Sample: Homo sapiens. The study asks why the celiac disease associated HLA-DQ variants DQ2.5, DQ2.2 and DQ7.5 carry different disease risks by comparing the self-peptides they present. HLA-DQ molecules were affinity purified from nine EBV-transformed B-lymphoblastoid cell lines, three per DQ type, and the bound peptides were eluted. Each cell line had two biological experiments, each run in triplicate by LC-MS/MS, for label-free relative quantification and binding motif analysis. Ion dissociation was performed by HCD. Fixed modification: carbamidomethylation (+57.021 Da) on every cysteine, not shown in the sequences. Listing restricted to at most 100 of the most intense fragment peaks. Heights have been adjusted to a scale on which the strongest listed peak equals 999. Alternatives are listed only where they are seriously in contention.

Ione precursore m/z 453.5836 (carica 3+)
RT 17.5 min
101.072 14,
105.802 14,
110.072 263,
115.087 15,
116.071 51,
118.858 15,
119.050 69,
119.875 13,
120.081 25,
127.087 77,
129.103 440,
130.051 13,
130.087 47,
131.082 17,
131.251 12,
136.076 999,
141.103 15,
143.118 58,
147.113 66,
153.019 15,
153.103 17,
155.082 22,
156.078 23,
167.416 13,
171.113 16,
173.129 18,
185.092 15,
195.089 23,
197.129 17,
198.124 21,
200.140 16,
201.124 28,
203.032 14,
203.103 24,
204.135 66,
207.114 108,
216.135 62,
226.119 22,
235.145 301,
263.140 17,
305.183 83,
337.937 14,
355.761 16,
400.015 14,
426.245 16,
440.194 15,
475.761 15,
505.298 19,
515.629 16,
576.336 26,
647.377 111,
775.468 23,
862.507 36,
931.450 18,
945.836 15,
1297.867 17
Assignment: YVAYSKAATVTGK
Probability: 99%
Calculated monoisotopic mass: 1357.7242 Da
Backbone bonds with an ion: 9 of 12
Source protein: Transferrin receptor protein 1 (TFRC, P02786)
Organism: Homo sapiens
Residues whose order the peaks leave open: Y1-V2, A3-Y4, T9-V10
Labelled peaks: y1-18 129.10, y1-17 130.09, imm(Y) 136.08, internal VA-28 143.12, y1 147.11, internal VA 171.11, internal TV-28 173.13, internal SK-18 198.12, internal KA 200.14, internal TV 201.12, y2 204.14, internal SK 216.14, a2 235.15, b2 263.14, y3 305.18, y5 505.30, y6 576.34, y7 647.38, y8 775.47, y9 862.51